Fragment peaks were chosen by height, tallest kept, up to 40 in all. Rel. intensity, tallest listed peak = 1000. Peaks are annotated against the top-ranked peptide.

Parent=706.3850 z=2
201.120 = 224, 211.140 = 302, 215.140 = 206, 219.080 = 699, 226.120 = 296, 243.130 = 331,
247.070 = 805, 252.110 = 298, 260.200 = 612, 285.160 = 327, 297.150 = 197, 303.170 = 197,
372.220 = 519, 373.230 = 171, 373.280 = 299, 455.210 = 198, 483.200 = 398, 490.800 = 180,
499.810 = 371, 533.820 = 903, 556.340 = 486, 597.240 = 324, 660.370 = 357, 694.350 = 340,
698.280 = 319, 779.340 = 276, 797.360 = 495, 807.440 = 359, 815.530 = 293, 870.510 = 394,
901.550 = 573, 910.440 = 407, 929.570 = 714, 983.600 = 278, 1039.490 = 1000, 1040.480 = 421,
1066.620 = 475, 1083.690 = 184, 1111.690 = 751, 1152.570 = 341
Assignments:
a2: 219.080
b2: 247.070
int HN: 252.110
y2: 260.200
y3: 373.280
b4: 483.200
y9++: 533.820
b5: 597.240
b6: 698.280
b7-H2O: 779.340
b7: 797.360
y7: 815.530
b8: 910.440
y8: 929.570
b9: 1039.490
y9: 1066.620
b10: 1152.570
Candidate: DMVHNTVLELIK
Certainty: 0.99
Other possibilities: none
Mods: none
Molecular formula: C62H106N16O19S
Monoisotopic mass: 1410.7541 Da
Precursor mass error: +1.0 ppm
Intensity explained: 53%
Bonds covered: 9 of 11
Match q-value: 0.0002
Protein: 2,4-dienoyl-CoA reductase [(3E)-enoyl-CoA-producing], mitochondrial (Decr1, Q64591)
Location: 122-133
Protein's organism: Rattus norvegicus
Neutral mass: 1410.755 Da
Peptide ends: one end was not made by the enzyme
Residues the ladder does not order: D1-M2, I11-K12

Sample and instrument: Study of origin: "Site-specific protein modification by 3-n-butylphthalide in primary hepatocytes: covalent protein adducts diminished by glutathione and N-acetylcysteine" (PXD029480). Origin (species): Rattus norvegicus. The proteins were cleaved with trypsin. Acquisition was done on Q Exactive HF-X.